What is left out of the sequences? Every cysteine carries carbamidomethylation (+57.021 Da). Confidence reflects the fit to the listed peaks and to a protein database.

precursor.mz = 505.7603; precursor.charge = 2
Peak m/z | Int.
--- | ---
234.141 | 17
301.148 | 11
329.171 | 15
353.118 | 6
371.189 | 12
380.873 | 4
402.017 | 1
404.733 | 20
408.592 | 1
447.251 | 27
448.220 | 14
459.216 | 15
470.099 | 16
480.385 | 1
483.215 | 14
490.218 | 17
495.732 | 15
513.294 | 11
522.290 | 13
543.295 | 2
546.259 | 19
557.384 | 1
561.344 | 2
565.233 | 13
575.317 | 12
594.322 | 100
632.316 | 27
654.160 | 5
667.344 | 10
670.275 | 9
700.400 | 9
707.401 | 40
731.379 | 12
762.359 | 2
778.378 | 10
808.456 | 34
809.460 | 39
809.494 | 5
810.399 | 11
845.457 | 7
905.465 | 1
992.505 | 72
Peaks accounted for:
- 234.141: y2+
- 447.251: y4+
- 594.322: y5+
- 707.401: y6+
- 808.456: y7+
- 404.733: y7++
- 905.465: y8-H2O+
- 546.259: b5-H2O+
- 301.148: int(NVS)
Proposed peptide: SDTIFNVSK - 0.99
Chemical formula: C44H71N11O16 | Bond coverage: 5 of 8 | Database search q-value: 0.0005 | Observed mass: 1009.506 Da

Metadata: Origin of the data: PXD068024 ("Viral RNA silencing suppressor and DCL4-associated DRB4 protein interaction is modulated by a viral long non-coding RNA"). organism=Nicotiana benthamiana. Conditions of this sample: material: leaf; treatment: TurboID-EYFP-p14 (bait); extract: streptavidin enrichment of biotinylated proteins; dose: 200 µM biotin; time: 40 h post-infiltration plus 6 h biotin; method: timsTOF Pro 2, DDA. Protein cleavage by trypsin.